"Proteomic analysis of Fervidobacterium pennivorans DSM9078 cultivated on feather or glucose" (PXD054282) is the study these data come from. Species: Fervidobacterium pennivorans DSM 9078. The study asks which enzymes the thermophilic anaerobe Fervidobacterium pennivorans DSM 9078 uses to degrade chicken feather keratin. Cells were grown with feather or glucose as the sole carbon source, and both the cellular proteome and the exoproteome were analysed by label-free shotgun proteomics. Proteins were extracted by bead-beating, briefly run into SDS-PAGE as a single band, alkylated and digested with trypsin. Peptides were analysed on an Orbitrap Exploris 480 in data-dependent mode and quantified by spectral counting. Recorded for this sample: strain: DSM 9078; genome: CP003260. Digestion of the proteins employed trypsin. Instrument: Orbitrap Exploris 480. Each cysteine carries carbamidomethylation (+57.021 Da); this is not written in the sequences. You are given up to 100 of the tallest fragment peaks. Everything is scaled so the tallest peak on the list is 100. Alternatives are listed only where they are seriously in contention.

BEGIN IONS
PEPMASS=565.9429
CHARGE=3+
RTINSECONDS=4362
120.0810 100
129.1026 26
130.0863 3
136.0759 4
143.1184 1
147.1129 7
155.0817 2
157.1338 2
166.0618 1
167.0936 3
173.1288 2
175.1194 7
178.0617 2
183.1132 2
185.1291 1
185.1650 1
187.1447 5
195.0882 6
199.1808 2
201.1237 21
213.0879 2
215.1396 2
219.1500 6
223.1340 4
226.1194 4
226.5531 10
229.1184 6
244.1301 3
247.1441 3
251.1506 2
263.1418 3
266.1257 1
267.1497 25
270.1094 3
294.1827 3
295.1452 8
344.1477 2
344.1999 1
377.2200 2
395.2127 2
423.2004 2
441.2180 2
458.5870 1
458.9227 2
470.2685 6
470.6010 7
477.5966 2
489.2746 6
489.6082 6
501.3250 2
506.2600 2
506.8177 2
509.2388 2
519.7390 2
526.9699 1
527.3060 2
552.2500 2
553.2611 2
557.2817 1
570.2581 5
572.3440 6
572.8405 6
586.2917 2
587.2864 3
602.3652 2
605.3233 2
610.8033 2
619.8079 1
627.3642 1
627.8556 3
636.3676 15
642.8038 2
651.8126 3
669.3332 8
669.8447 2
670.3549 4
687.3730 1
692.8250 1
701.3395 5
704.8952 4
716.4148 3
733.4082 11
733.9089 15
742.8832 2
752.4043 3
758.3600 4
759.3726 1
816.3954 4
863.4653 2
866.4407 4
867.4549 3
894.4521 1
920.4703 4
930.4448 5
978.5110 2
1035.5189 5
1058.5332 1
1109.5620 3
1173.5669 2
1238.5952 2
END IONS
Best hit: FFVEDKNFVEM[+15.9949]FK
P(correct): 99%
Chemical formula: C81H114N16O22S
Theoretical neutral mass: 1694.8014 Da
Matched intensity: 47%
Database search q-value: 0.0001
Neutral mass: 1694.807 Da
Order not shown by the fragments: none
Fragment annotation:
- 147.1129: y1
- 294.1827: y2
- 441.2180: y3
- 570.2581: y4
- 669.3332: y5
- 816.3954: y6
- 930.4448: y7
- 1058.5332: y8
- 1173.5669: y9
- 587.2864: y9^2
- 651.8126: y10^2
- 701.3395: y11^2
- 295.1452: b2
- 129.1026: y1-H2O
- 130.0863: y1-NH3
- 377.2200: y3-CH4SO
- 506.2600: y4-CH4SO
- 552.2500: y4-H2O
- 752.4043: y6-CH4SO
- 866.4407: y7-CH4SO
- 1109.5620: y9-CH4SO
- 619.8079: y10-CH4SO^2
- 642.8038: y10-H2O^2
- 1238.5952: b10-NH3
- 692.8250: b11-H2O^2
- 267.1497: a2
- 344.1477: VED internal
- 120.0810: Imm-F